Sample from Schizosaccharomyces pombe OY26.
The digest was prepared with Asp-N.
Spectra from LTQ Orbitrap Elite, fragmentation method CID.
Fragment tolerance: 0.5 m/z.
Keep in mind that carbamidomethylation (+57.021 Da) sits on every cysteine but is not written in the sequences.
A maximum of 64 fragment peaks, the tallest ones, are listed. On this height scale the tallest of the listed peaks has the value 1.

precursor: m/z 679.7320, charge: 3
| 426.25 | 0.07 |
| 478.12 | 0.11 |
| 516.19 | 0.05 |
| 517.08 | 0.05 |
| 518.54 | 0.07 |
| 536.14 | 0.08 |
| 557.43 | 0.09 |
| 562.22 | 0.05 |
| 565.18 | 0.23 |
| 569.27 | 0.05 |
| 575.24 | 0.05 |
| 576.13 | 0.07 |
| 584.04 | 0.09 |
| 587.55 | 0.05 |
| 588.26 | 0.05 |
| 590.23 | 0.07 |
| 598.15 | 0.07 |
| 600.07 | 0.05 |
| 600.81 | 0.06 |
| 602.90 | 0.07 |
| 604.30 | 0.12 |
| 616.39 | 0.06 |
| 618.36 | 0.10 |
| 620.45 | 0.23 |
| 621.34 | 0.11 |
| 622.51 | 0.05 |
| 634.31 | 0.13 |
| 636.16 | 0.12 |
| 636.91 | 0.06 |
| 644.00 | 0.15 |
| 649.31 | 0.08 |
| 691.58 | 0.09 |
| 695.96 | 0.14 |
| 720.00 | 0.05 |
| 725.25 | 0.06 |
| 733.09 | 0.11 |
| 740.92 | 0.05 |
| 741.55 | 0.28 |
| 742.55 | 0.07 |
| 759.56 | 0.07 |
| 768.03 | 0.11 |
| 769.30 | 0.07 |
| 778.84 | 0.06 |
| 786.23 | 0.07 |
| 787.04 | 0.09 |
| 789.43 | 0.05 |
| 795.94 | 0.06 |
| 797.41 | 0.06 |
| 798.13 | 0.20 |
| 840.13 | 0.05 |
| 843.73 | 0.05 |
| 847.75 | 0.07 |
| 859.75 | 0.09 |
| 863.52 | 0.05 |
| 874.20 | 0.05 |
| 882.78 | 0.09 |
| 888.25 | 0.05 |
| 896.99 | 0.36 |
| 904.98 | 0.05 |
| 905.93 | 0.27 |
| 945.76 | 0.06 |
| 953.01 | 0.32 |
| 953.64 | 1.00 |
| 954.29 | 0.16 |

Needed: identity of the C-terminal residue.
It is asparagine (N).

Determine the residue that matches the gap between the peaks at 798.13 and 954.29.
The observed gap, 156.16, agrees with the residue mass of arginine (R), 156.10.

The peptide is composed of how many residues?
Length: 17 residues.

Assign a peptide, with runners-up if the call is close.
1. DLSQIQLRIQEIVRVLN - 99%

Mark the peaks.
600.07: y5
620.45: y10++
797.41: y13++ +IQL
904.98: y15++ +SQ
798.13: b7
954.29: b8 +R
478.12: b8++
896.99: b15++
953.01: b16++ +L

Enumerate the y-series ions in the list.
y5, y10, y13 and y15.

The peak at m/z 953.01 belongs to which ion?
The signal at m/z 953.01 corresponds to b16++, namely the first 16 residues (DLSQIQLRIQEIVRVL), charge 2+.

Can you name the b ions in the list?
b7, b8, b15 and b16.